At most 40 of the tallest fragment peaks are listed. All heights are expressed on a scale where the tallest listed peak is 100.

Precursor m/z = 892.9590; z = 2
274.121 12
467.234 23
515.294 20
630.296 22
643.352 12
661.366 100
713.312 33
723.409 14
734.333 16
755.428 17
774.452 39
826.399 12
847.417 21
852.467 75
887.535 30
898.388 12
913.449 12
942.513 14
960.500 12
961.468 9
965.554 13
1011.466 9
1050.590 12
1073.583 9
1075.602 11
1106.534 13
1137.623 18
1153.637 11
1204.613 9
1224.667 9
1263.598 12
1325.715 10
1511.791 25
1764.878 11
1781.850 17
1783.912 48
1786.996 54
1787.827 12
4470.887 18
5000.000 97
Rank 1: LC[Carbamidomethyl]WTSSYLLPEFIR
Confidence: confident
Mods: carbamidomethylation on C2
Theoretical neutral mass: 1783.8967 Da
Share of listed intensity explained: 33%
Bonds covered: 8 of 13
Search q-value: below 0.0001
Precursor neutral mass: 1783.903 Da
Order taken from the database: L1-C2, P10-R14
Fragment ions:
b(2)	274.12
y(5)-H2O	643.35
y(5)	661.37
y(6)	774.45
y(7)	887.54
b(7)	898.39
b(8)	1011.47
y(8)	1050.59
b(9)-H2O	1106.53
y(9)	1137.62
y(10)	1224.67
y(11)	1325.72
y(12)	1511.79

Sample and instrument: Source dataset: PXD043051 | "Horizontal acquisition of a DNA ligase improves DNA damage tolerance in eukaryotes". Origin (species): Adineta vaga. Sample details: material: whole animal soluble protein extract. Digestion was done with trypsin. Instrument for these spectra: timsTOF Pro.